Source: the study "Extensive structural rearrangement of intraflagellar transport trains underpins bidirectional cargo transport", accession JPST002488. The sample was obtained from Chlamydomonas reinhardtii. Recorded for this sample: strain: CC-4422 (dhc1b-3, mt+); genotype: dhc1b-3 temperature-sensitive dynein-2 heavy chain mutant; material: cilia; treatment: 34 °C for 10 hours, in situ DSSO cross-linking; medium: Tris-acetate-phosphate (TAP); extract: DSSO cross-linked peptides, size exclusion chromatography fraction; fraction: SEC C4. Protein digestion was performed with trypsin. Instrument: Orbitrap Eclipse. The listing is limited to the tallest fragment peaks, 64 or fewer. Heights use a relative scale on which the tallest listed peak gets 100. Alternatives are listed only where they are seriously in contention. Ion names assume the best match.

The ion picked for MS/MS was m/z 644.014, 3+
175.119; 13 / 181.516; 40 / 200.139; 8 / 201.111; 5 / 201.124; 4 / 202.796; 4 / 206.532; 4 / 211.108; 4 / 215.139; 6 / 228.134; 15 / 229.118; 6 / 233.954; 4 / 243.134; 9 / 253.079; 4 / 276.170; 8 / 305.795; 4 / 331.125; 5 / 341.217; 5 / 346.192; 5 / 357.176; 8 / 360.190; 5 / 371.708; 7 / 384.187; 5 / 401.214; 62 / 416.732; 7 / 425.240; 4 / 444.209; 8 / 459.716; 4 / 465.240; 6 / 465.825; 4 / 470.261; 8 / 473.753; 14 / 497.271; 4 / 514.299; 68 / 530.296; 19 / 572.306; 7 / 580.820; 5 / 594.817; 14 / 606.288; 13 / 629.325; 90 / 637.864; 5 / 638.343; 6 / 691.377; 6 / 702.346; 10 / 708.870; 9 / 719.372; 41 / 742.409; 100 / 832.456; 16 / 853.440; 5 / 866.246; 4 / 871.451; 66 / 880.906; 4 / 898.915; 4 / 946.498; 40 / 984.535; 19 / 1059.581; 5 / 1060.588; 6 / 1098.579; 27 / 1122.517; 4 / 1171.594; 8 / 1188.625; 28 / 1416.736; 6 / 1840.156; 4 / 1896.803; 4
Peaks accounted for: 742.409 -> y6 | 629.325 -> y5 | 514.299 -> y4 | 871.451 -> y7 | 401.214 -> y3 | 719.372 -> b6 | 946.498 -> b8 | 1188.625 -> b10 | 1098.579 -> y9 | 530.296 -> b9++ | 984.535 -> y8 | 832.456 -> b7 | 228.134 -> NI internal | 473.753 -> b8++ | 594.817 -> b10++ | 175.119 -> y1 | 606.288 -> b5 | 702.346 -> b6-NH3 | 708.870 -> b12++ | 243.134 -> LE internal | 276.170 -> b2 | 357.176 -> ENI internal | 470.261 -> ENIL internal | 200.139 -> NI-CO internal | 1171.594 -> b10-NH3 | 444.209 -> SENI internal | 416.732 -> b7++ | 371.708 -> y6++ | 1416.736 -> b12 | 465.240 -> b8-NH3++ | 1060.588 -> b9 iso1 | 215.139 -> LE-CO internal | 691.377 -> a6 | 638.343 -> parent-NH3+++ | 229.118 -> LD internal | 1059.581 -> b9 | 360.190 -> b6++ | 853.440 -> y7-H2O | 341.217 -> NIL internal | 384.187 -> y3-NH3 | 331.125 -> SEN internal | 201.111 -> y3++ | 497.271 -> y4-NH3 | 201.124 -> LD-CO internal
Possible peptides:
- FKSENILNLELDLPER [0.99]
Modified residues: none; Chemical formula: C86H140N22O28; Theoretical neutral mass: 1929.0207 Da; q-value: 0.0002; Neutral mass: 1929.020 Da; Stretches of unproven order: F1-K2, S3-N5, P14-E15